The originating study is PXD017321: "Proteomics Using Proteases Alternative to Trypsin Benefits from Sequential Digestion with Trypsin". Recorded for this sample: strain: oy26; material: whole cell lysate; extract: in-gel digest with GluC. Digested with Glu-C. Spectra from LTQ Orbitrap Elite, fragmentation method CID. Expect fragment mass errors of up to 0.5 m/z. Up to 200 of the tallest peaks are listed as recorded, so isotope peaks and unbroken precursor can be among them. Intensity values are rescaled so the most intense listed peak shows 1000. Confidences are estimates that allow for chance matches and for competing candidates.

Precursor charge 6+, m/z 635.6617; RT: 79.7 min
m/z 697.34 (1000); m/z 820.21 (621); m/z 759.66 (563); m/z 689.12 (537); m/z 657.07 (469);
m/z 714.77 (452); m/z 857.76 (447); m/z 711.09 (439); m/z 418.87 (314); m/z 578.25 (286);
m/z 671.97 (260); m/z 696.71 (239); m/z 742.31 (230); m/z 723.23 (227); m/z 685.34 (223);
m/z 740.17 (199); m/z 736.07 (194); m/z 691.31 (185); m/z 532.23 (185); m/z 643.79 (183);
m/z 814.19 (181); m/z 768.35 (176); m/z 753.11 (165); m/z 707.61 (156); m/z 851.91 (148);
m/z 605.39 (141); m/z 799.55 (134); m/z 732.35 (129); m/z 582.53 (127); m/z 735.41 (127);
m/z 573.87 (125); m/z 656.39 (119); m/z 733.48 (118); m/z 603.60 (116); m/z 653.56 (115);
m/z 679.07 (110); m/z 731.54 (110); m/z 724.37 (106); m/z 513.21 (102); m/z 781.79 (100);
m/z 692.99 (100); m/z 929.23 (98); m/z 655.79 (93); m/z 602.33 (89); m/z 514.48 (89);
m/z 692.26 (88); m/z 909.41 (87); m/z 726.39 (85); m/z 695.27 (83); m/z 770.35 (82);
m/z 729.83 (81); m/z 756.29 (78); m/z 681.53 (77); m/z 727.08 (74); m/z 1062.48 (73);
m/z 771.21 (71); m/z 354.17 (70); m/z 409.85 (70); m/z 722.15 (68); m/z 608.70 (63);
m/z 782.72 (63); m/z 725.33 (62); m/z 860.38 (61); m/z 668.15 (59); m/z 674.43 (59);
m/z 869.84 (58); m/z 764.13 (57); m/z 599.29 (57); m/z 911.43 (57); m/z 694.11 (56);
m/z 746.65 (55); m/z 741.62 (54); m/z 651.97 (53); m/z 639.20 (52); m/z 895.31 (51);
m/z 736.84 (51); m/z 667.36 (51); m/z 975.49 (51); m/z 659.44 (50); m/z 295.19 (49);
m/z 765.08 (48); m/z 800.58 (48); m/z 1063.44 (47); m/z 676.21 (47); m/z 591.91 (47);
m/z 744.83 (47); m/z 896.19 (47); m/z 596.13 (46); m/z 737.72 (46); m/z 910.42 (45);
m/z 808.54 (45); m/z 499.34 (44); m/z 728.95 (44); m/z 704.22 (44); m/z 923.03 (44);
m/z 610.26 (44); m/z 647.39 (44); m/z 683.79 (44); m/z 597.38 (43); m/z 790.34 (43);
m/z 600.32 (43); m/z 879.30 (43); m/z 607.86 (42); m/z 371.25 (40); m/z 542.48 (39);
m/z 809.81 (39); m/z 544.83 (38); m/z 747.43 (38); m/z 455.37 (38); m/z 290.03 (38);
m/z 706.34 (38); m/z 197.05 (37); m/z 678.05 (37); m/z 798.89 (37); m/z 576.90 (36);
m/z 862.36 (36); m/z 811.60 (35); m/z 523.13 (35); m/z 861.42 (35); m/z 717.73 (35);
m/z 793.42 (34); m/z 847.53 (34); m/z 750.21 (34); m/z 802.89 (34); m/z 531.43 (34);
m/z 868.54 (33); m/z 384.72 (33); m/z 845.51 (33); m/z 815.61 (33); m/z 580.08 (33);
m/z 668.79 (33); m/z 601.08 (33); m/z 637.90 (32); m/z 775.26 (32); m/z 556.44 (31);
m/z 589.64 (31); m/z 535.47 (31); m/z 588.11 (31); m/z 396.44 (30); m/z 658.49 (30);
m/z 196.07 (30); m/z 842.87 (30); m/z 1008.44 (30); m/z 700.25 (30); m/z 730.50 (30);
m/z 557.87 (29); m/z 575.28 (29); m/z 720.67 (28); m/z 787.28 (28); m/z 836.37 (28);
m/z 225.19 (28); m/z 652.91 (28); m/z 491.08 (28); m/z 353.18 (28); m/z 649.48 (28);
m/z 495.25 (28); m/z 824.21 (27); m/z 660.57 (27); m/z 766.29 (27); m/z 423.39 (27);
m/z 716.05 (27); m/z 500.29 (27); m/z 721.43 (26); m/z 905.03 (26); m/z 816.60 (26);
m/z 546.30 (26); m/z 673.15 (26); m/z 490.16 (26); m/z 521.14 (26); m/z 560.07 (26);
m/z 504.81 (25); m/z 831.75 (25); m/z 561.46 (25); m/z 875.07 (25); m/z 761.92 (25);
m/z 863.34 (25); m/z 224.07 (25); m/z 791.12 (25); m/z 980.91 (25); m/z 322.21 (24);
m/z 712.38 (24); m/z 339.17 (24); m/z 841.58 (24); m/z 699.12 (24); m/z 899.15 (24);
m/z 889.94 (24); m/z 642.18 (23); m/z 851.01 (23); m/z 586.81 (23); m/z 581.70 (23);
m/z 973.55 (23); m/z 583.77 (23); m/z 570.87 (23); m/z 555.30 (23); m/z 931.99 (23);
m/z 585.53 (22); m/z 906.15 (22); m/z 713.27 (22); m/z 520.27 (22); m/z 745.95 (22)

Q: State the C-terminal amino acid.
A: Glutamate (E).

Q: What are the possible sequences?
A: QIEC[Carbamidomethyl]PLKGVTLLNSPRYNKDTAFTPEERQKFE
ID confidence: 0.99

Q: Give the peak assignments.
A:
- y6^2+, 418.87
- b4-H2O or b9^2+, 513.21
- y9^2+, 582.53
- y10^2+, 655.79
- y11^2+, 691.31
- y5, 707.61
- y13^2+, 799.55
- y20^3+, 820.21
- y21^3+, 857.76
- b8-NH3, 909.41
- b8-NH3 M+1, 910.42
- y8, 1062.48
- y8 M+1, 1063.44

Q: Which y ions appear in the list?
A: y5, y6, y8, y9, y10, y11, y13, y20 and y21.

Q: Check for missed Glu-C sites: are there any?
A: 3 missed: after E3, E26 and E27.

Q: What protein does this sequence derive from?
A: NAD-dependent malic enzyme (mae2, P40375), residues 8 to 39.

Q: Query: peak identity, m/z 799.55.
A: m/z 799.55 is identified as y13^2+, representing the last 13 residues (DTAFTPEERQKFE), charge 2+.